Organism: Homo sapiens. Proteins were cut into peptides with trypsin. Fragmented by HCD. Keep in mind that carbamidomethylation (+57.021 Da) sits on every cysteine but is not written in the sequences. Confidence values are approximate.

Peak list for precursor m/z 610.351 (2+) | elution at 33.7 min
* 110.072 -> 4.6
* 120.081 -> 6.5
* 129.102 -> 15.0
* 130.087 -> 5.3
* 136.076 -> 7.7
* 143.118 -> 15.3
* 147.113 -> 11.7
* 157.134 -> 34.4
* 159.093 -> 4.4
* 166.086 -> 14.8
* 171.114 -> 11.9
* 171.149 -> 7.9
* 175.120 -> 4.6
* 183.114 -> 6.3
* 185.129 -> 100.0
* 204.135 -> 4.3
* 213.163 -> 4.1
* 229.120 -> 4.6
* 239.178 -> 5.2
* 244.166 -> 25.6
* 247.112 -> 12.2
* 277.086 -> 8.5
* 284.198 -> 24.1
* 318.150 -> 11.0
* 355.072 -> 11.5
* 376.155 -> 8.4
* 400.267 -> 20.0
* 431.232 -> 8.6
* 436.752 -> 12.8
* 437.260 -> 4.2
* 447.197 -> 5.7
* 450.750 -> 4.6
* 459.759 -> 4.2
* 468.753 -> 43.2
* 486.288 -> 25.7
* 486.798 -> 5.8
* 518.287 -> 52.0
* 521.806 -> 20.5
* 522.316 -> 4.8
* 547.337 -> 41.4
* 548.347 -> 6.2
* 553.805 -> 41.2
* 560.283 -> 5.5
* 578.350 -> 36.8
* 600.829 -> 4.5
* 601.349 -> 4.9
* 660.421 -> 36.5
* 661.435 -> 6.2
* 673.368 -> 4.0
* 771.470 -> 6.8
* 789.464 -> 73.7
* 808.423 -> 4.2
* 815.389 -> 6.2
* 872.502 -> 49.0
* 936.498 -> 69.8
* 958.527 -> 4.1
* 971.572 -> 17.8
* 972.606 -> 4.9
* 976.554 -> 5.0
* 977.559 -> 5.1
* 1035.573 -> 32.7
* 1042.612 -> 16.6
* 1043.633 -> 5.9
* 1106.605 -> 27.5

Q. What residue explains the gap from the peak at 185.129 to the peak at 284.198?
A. The step is 99.069; valine (V) has residue mass 99.068 and matches it.

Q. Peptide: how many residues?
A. Its length is 10 residues.

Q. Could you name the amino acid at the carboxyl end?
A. It is lysine (K).

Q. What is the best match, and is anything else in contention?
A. IAVM(ox)ELFRPK
Est. probability: 99%
Runners-up: none found

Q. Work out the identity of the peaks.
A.
147.113 → y1
244.166 → y2
400.267 → y3
547.337 → y4
660.421 → y5
789.464 → y6
936.498 → y7
468.753 → y7^2
1035.573 → y8
518.287 → y8^2
1106.605 → y9
553.805 → y9^2
185.129 → b2
284.198 → b3
431.232 → b4
129.102 → y1-H2O
130.087 → y1-NH3
872.502 → y7-CH4SO
436.752 → y7-CH4SO^2
971.572 → y8-CH4SO
486.288 → y8-CH4SO^2
1042.612 → y9-CH4SO
521.806 → y9-CH4SO^2
958.527 → b8-H2O
157.134 → a2
578.350 → precursor-CH4SO^2
143.118 → internal AV-CO
171.114 → internal AV
247.112 → internal VM(ox)
277.086 → internal M(ox)E
318.150 → internal AVM(ox)
376.155 → internal VM(ox)E
120.081 → immonium F

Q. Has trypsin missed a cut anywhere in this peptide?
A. Count: 0.

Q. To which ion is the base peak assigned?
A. Peak m/z 185.129 -> b2: the first 2 residues (IA), charge 1+.

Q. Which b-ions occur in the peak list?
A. b2, b3 and b4.